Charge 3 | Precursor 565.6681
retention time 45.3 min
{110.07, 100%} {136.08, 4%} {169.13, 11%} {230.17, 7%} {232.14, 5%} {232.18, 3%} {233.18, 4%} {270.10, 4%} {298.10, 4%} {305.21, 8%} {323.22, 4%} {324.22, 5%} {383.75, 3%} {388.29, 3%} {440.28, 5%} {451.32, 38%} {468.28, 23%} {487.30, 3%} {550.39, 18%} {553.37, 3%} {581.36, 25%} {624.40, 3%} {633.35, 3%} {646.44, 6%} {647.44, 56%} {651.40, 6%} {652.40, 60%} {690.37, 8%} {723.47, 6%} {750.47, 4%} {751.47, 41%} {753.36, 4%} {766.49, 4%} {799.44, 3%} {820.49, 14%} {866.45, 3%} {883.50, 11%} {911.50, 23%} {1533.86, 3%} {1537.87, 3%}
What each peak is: Imm-H at 110.07, Imm-Y at 136.08, internal C[+57.0215]H-CO at 270.10, internal C[+57.0215]H at 298.10, intact tag at 305.21, y3++ at 324.22, a1+ at 440.28, y1+ at 451.32, b1+ at 468.28, y2+ at 550.39, a2+ at 553.37, b2+ at 581.36, a3+ at 624.40, y3+ at 647.44, b3+ at 652.40, a4+ at 723.47, b4+ at 751.47, y4-H2O+ at 766.49, a5+ at 883.50, b5+ at 911.50
Candidate peptides:
  [+304.2071]-YIAVC[+57.0215]HPVK[+304.2071] [99%]
PTMs: a TMTpro tag on the N-terminus, carbamidomethylation on C5 and a TMTpro tag on K9; Calculated mass: 1693.9835 Da; Mass error: -0.6 ppm; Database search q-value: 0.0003; Precursor neutral mass: 1693.982 Da; Order not shown by the fragments: none

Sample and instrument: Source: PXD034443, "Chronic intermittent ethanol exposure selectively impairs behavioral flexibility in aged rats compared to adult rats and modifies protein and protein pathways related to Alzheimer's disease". The sample was prepared from Rattus norvegicus. Conditions of this sample: material: hippocampus; time: young adult (8 weeks old at start); tmt mix: ethanol gavage and water gavage rats; fraction: 15. Digestion enzyme: trypsin. Instrument = Q Exactive HF.